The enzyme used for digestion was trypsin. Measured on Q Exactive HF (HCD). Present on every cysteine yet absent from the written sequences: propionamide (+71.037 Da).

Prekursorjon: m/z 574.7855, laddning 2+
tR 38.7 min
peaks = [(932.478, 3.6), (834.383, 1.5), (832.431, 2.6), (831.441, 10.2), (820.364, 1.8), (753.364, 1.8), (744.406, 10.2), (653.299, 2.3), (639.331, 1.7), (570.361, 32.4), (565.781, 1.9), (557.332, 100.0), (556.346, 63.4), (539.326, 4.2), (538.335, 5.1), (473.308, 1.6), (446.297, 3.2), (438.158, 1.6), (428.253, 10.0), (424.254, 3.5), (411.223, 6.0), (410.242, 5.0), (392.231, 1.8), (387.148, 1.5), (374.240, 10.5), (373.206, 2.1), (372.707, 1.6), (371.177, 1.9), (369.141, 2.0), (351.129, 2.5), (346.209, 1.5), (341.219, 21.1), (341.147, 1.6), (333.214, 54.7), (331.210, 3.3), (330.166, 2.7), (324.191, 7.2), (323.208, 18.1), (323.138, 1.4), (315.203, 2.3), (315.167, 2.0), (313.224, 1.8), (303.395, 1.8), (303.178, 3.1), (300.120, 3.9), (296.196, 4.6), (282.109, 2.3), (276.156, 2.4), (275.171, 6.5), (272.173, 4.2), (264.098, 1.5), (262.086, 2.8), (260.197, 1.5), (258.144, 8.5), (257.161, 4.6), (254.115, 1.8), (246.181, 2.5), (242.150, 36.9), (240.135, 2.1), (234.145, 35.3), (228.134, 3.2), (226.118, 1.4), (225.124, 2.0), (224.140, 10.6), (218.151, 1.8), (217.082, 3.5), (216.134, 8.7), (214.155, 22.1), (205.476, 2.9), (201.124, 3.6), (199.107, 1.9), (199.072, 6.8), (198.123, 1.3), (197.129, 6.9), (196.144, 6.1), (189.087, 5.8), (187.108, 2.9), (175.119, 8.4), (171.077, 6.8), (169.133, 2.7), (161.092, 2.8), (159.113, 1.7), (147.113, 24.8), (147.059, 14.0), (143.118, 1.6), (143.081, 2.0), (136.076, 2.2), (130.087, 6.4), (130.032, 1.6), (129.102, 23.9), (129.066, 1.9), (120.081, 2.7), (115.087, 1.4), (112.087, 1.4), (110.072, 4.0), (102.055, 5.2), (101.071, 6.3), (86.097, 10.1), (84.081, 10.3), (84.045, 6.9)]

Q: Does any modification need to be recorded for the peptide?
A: No, nothing to report.

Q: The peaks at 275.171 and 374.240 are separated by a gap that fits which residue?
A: The gap comes to 99.069. The residue that fits is valine (V), residue mass 99.068.

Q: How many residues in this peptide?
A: 10 residues.

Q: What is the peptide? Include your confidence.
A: ESTSCPVVQK (confidence 99%)

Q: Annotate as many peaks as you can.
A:
y5: 570.361
y1: 147.113
y1-H2O: 129.102
y3: 374.240
imm(K-NH3): 84.081
y6: 744.406
y7: 831.441
y2-NH3: 258.144
imm(E-H2O): 84.045
b2-H2O: 199.072
y2: 275.171
y1-NH3: 130.087
imm(Q): 101.071
a2: 189.087
a1: 102.055
y2-H2O: 257.161
b3-H2O: 300.120
y8: 932.478
b2: 217.082
prec-H2O++: 565.781
y6++: 372.707
y4: 473.308
b4-H2O: 387.148